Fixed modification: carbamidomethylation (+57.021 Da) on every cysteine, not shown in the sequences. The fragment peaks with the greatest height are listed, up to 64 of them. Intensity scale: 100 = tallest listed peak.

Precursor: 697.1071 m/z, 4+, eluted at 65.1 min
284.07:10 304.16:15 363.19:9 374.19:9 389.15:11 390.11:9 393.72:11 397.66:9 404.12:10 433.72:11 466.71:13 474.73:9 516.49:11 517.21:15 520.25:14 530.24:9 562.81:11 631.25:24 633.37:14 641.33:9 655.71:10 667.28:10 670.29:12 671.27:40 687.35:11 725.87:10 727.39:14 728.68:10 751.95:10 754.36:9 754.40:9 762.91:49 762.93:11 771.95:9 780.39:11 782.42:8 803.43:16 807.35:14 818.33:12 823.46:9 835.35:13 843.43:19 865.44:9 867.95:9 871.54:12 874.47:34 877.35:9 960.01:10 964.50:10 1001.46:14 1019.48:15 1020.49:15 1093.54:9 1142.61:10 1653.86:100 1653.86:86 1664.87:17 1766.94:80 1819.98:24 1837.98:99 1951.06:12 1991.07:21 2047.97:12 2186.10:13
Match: WDSLGEFLALQ(+0.98)ASLEHLAQTQGNKK
Chance of being right: 0.80
Also possible: WDSLGEFLALQASLEHLAQTQGNKK as its M+1 isotope - 0.05
Deamidation and a 13C precursor both add about 1 Da.
Marked peaks (best match): 803.43 y7, 874.47 y8, 562.81 y10(2+), 727.39 y13(2+), 762.91 y14(2+), 1653.86 y15, 1766.94 y16, 1837.98 y17, 1951.06 y18, 1142.61 y21(2+), 389.15 b3, 835.35 b7, 1019.48 b9, 754.40 y14-NH3(2+), 1819.98 y17-H2O, 670.29 b6-H2O, 1001.46 b9-H2O, 1020.49 b9+i

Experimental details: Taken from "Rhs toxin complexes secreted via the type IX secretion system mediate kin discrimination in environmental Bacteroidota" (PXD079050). This one is from Chryseobacterium nematophagum. Experimental condition: material: culture supernatant (secreted proteins); genotype: wild type; time: overnight culture; extract: TCA precipitation. Enzymatic digestion was performed using trypsin. Source instrument: timsTOF HT.